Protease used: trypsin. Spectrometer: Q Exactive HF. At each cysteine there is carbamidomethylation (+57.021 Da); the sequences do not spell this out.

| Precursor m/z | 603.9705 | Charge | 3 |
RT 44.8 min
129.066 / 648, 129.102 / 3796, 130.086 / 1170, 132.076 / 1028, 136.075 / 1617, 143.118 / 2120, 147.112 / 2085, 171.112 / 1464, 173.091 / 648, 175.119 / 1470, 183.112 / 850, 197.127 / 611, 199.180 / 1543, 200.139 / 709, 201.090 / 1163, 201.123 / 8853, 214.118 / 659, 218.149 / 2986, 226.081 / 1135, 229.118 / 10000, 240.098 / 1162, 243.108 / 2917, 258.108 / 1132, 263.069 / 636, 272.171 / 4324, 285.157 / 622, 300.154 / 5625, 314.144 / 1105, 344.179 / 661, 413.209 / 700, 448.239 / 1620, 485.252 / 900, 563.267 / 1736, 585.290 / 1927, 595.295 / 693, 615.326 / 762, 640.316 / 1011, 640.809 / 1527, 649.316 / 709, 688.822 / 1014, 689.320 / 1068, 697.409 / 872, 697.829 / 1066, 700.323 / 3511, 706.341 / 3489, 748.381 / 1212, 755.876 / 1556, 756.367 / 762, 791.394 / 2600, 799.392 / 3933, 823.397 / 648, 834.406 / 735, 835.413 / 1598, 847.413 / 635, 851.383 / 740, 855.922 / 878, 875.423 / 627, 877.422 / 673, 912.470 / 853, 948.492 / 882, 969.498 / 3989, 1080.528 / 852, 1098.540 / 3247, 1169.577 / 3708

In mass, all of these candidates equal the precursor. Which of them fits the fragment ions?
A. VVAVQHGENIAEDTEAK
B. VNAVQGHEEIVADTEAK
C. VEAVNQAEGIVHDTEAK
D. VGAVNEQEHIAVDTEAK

C = VEAVNQAEGIVHDTEAK.

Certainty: near certain, 99%
Peak labels:
229.12 b(2)
201.12 a(2)
300.15 b(3)
969.50 y(9)
799.39 y(7)
129.10 y(1)-H2O
1169.58 y(11)
700.32 y(6)
706.34 y(13) 2+
1098.54 y(10)
218.15 y(2)
243.11 int. NQ
791.39 y(15) 2+
143.12 int. AV-CO
147.11 y(1)
585.29 y(11) 2+
563.27 y(5)
448.24 y(4)
755.88 y(14) 2+
640.81 y(12)-NH3 2+
171.11 int. AV
130.09 y(1)-NH3
240.10 int. AEG-H2O
258.11 int. AEG
314.14 int. NQA
697.83 y(13)-NH3 2+
640.32 y(12)-H2O 2+
485.25 y(9) 2+
855.92 y(16) 2+
912.47 y(8)
1080.53 y(10)-H2O
200.14 y(2)-H2O
649.32 y(12) 2+
214.12 int. VN
823.40 b(8)-H2O
285.16 int. AVN